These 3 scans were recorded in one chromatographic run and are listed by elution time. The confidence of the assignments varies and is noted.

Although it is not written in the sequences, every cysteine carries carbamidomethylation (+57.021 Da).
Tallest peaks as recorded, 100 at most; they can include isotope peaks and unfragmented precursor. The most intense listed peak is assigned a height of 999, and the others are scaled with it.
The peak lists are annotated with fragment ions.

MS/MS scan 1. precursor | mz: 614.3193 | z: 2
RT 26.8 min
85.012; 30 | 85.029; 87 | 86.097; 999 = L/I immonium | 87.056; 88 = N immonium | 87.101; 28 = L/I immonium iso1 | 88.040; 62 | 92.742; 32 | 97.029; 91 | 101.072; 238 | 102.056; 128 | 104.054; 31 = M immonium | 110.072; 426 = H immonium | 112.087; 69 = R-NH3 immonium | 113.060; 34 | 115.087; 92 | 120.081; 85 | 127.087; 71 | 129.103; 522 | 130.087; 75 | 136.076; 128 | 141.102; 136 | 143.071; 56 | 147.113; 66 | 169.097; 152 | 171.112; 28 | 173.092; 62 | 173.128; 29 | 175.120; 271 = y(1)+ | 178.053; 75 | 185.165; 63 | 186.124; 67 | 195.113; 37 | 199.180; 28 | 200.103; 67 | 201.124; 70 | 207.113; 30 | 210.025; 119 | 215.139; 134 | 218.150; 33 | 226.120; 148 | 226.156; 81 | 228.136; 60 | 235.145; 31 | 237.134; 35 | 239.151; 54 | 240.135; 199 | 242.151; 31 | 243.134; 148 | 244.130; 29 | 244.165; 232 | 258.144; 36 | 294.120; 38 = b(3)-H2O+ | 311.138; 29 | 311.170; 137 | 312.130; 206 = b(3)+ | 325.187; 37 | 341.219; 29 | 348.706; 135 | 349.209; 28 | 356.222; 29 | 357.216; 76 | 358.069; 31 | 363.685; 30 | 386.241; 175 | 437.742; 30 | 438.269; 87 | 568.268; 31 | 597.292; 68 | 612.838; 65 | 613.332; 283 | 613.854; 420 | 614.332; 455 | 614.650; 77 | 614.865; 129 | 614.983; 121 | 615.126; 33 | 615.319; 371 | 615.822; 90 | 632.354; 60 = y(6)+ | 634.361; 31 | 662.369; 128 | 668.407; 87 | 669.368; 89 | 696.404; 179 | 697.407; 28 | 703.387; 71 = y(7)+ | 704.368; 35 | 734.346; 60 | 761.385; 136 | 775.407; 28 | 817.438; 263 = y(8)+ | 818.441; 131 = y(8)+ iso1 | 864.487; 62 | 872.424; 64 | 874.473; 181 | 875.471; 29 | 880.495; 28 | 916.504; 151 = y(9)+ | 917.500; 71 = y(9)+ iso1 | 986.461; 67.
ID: SSHVNAGGMVLR
Confidence in the match: 0.60

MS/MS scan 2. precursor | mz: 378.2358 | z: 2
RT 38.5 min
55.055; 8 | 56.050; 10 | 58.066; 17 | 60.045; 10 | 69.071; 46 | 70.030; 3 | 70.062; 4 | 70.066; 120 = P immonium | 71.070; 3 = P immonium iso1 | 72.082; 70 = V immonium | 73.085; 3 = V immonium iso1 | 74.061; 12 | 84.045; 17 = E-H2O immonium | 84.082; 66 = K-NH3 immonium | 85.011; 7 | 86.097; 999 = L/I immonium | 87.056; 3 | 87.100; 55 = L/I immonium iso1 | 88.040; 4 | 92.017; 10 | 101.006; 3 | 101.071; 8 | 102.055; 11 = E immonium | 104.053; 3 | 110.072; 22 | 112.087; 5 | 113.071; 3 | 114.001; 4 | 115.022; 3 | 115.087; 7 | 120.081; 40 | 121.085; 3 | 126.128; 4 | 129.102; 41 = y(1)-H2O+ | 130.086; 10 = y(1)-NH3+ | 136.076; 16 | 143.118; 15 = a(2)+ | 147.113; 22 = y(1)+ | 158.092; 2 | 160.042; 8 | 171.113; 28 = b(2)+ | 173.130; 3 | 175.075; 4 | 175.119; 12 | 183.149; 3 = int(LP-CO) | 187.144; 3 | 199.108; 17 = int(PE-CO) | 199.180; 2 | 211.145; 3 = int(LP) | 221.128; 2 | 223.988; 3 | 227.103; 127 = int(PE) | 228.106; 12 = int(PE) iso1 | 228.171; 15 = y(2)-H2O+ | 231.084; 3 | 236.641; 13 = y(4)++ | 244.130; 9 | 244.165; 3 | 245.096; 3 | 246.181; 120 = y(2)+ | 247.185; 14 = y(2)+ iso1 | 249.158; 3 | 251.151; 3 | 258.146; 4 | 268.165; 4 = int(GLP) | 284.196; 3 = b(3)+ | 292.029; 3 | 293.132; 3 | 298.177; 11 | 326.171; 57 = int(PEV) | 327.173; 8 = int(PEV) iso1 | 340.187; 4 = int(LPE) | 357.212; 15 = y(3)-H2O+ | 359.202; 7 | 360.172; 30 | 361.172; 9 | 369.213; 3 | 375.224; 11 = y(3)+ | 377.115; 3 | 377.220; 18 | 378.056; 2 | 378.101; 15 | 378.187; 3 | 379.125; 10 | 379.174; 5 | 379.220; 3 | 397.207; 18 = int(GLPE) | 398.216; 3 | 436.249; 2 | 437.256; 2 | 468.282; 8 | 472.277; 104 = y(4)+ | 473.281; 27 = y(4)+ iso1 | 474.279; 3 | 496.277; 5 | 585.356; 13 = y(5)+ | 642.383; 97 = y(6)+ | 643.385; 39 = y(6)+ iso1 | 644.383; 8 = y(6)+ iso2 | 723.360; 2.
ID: IGLPEVK
Confidence in the match: 0.95

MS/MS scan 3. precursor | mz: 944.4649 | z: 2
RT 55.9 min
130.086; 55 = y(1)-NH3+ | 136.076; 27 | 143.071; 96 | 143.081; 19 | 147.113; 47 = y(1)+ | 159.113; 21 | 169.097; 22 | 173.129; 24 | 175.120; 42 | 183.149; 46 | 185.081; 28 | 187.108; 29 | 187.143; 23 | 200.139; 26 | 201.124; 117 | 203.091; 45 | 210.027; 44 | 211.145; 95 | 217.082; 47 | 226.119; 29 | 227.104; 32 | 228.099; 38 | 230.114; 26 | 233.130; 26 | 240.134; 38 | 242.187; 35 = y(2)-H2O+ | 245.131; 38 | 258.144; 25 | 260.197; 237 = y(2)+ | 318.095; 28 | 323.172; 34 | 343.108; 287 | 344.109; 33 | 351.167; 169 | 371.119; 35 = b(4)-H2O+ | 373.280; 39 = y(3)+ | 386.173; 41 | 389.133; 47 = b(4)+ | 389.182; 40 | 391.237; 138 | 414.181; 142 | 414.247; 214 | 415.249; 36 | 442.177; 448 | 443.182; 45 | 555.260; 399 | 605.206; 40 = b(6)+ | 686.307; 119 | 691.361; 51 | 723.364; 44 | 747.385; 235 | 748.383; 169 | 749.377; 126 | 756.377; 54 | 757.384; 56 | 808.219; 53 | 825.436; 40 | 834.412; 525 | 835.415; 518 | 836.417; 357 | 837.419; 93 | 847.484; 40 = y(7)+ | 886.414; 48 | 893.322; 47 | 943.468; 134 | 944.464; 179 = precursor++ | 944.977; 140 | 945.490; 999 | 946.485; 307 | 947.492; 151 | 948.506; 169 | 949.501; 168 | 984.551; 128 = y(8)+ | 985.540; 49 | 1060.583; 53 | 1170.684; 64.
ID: SADDSELSVHETFPLLK
Confidence in the match: 0.75

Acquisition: Proteolysis: trypsin. Acquisition details: instrument Q Exactive HF, fragmentation HCD.